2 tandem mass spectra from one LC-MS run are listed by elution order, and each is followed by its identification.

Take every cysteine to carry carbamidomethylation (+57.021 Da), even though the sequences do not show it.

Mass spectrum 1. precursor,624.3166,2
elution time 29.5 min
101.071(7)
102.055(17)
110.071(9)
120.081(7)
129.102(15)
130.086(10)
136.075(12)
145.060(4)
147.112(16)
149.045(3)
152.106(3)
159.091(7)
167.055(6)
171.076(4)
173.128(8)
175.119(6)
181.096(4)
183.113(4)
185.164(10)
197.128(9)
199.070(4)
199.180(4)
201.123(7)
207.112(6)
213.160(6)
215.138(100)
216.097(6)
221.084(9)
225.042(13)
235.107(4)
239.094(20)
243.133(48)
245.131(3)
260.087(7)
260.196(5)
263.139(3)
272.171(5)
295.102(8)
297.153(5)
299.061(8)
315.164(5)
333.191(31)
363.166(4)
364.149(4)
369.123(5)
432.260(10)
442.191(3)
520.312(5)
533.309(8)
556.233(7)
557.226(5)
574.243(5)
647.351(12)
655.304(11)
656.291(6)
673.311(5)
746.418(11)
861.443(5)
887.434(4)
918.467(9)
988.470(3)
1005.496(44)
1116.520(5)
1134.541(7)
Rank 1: LESGDVNTVWK, very strong
Formula: C55H86N14O19
Theoretical neutral mass: 1246.6194 Da
Error: -0.6 ppm
Bond coverage: 10 of 10
Order taken from the database: none
Peak identities:
- a(2), 215.138
- b(2), 243.133
- y(9), 1005.496
- y(2), 333.191
- E immonium, 102.055
- y(1), 147.112
- y(1)-H2O, 129.102
- y(5), 647.351
- y(6), 746.418
- y(3), 432.260
- y(1)-NH3, 130.086
- y(8), 918.467
- internal-TV-CO, 173.128
- y(4), 533.309
- y(10), 1134.541
- internal-SGD, 260.087
- W immonium, 159.091
- internal-TV, 201.123
- internal-NT, 216.097
- y(7), 861.443
- internal-VNT, 315.164
- internal-VNT-H2O, 297.153
- y(10)-H2O, 1116.520
- internal-TV-H2O, 183.113
- internal-SG, 145.060
- y(9)-NH3, 988.470

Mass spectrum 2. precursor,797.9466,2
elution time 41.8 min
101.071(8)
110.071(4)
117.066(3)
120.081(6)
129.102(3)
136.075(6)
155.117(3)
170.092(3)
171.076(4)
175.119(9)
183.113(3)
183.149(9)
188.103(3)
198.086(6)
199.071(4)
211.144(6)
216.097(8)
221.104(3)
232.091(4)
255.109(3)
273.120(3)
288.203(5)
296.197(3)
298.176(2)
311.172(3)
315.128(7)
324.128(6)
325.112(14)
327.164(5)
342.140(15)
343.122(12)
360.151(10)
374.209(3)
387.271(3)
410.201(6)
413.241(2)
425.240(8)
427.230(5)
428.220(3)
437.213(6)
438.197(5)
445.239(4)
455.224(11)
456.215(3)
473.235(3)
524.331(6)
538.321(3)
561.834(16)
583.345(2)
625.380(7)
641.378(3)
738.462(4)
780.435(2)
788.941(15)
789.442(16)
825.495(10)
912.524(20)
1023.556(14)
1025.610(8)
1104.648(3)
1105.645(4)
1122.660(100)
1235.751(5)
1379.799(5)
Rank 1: QSGSLPLSSLTHVLR, very strong
Formula: C69H119N21O22
Theoretical neutral mass: 1593.8839 Da
Error: -3.3 ppm
Bond coverage: 13 of 14
Order taken from the database: Q1-S2
Peak identities:
- y(10), 1122.660
- y(8), 912.524
- precursor-NH3^2+, 789.442
- y(10)^2+, 561.834
- b(4)-H2O, 342.140
- precursor-H2O^2+, 788.941
- b(4)-NH3, 343.122
- b(5)-H2O, 455.224
- y(7), 825.495
- b(4), 360.151
- y(1), 175.119
- internal-LP-CO, 183.149
- a(1), 101.071
- b(2), 216.097
- y(9), 1025.610
- y(5), 625.380
- internal-LP, 211.144
- b(2)-H2O, 198.086
- y(4), 524.331
- y(13), 1379.799
- y(2), 288.203
- y(11), 1235.751
- y(10)-NH3, 1105.645
- y(6), 738.462
- b(2)-NH3, 199.071
- a(5), 445.239
- H immonium, 110.071
- internal-SGS, 232.091
- y(10)-H2O, 1104.648
- b(3), 273.120
- a(2), 188.103
- y(3), 387.271
- b(3)-H2O, 255.109
- b(5), 473.235
- internal-SLP, 298.176

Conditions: Sample source (organism): Homo sapiens. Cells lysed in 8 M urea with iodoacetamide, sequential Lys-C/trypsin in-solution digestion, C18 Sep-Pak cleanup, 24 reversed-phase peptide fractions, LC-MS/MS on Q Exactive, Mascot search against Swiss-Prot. Sample details: run type: fraction series; strain: HCCLM3; material: cells; health: hepatocellular carcinoma; method: Q Exactive, data-dependent LC-MS/MS. Fragmentation method: HCD.